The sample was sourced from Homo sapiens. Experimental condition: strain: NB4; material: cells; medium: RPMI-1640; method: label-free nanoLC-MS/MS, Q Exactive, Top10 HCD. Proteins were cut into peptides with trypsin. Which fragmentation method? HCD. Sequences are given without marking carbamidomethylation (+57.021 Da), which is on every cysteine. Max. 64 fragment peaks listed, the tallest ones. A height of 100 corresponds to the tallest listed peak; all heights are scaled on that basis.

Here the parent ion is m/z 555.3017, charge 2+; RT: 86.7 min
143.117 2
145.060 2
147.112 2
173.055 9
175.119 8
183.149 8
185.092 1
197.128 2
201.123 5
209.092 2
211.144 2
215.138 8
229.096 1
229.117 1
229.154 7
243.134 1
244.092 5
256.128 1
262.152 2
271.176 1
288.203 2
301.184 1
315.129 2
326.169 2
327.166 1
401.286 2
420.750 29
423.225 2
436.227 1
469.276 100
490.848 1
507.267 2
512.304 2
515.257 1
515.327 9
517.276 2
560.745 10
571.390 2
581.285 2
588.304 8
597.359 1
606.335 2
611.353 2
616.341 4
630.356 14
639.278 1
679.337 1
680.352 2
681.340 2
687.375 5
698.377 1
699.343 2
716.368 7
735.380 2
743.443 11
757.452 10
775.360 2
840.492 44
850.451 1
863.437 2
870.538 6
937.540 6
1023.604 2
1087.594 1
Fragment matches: a1 (145.060), b1 (173.055), y1 (175.119), int PI-CO (183.149), int ID-CO (201.123), int PI (211.144), int ID (229.117), y2-NH3 (271.176), y2 (288.203), int PID (326.169), y3 (401.286), y7++ (420.750), int PPID (423.225), y8++ (469.276), y4 (515.327), y5 (630.356), y6 (743.443), y7 (840.492), y8 (937.540)
Potential peptides:
1. [Carbamyl]-Q[Deamidated]PPIDNIIR	confident, 99%
Modified residues: carbamylation on the N-terminus and deamidation on Q1; Formula: C48H80N14O16; Mass error: +1.1 ppm; Backbone bonds with an ion: 8 of 8; Source protein: Importin subunit alpha-1 (KPNA2, P52292); Position in protein: 109-117; Organism: Homo sapiens; Residues whose order the peaks leave open: none